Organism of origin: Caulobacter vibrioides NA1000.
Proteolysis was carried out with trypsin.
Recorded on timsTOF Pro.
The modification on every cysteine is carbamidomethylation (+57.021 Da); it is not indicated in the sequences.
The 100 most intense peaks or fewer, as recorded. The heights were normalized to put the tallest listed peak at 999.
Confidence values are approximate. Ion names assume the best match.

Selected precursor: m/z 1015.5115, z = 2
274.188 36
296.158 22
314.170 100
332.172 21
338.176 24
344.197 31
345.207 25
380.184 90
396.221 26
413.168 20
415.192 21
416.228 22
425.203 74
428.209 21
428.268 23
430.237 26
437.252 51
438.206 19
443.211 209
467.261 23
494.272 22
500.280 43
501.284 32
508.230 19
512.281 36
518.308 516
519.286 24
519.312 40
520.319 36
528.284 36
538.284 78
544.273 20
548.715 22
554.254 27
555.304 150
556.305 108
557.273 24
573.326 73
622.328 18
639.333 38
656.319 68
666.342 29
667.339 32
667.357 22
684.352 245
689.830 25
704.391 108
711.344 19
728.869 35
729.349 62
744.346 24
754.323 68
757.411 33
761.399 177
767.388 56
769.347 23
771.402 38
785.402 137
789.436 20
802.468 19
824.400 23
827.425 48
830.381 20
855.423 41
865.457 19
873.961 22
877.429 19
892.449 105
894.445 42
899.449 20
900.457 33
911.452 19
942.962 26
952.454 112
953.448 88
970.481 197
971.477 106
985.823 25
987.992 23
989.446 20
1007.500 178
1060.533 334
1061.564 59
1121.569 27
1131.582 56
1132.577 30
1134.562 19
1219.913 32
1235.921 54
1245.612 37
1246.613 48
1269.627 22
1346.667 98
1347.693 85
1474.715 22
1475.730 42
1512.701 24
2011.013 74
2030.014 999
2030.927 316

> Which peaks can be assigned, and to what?
274.188 → y2
518.308 → y4
704.391 → y5
761.399 → y6
892.449 → y7
1060.533 → y9
1131.582 → y10
1245.612 → y11
1346.667 → y12
1474.715 → y13
894.445 → y16^2+
314.170 → b3
443.211 → b4
684.352 → b6
785.402 → b7
899.449 → b8
970.481 → b9
1269.627 → b12
1512.701 → b14
728.869 → y13-H2O^2+
729.349 → y13-NH3^2+
296.158 → b3-H2O
425.203 → b4-H2O
538.284 → b5-H2O
666.342 → b6-H2O
667.339 → b6-NH3
767.388 → b7-H2O
952.454 → b9-H2O
757.411 → a7
2030.014 → p
344.197 → internal PFV
415.192 → internal QTNA
519.312 → y4 M+1
971.477 → b9 M+1
1132.577 → y10 M+1
1246.613 → y11 M+1

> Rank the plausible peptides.
ELAELQTNAPAMGWPFVR
Confidence: 99%